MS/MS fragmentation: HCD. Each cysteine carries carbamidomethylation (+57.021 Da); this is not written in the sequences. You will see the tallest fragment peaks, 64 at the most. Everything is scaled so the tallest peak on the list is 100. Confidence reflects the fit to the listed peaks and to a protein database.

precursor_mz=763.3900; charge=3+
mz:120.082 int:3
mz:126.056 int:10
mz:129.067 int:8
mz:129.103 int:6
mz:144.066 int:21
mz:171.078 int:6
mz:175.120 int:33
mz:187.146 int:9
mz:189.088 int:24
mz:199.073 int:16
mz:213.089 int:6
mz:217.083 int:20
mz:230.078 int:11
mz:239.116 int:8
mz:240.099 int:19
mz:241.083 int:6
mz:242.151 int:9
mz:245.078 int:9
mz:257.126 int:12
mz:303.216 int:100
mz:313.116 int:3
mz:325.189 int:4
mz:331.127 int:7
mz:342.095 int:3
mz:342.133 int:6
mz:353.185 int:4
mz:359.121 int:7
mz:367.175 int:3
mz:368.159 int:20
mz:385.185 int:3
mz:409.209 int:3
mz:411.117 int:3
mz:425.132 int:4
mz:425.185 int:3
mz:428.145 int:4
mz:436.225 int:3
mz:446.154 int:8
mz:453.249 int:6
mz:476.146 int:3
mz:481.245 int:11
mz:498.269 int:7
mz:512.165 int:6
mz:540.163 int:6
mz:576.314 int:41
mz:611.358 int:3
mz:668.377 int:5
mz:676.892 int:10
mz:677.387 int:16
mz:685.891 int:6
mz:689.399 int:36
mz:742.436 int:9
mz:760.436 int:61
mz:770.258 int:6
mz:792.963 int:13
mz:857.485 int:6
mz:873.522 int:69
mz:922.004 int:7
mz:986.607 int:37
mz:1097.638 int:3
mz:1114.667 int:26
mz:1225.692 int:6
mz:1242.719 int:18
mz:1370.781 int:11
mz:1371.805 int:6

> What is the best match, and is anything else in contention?
DTNDEETIQQQILALSADKR
Posterior probability: 99%
Alternative assignments: none

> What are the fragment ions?
175.120 = y1 | 189.088 = a2 | 199.073 = b2-H2O | 217.083 = b2 | 230.078 = internal-ND | 242.151 = internal-IQ | 245.078 = internal-DE | 257.126 = internal-QQ | 303.216 = y2 | 313.116 = b3-H2O | 331.127 = b3 | 359.121 = internal-NDE | 385.185 = internal-QQQ | 428.145 = b4-H2O | 446.154 = b4 | 498.269 = internal-IQQQ | 576.314 = y5 | 676.892 = y12-H2O 2+ | 677.387 = y12-NH3 2+ | 685.891 = y12 2+ | 689.399 = y6 | 742.436 = y13 2+ | 760.436 = y7 | 792.963 = y14 2+ | 857.485 = y15 2+ | 873.522 = y8 | 922.004 = y16 2+ | 986.607 = y9 | 1097.638 = y10-NH3 | 1114.667 = y10 | 1225.692 = y11-NH3 | 1242.719 = y11 | 1370.781 = y12

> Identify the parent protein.
Synapse-associated protein 1 (SYAP1, Q96A49), residues 129 to 148.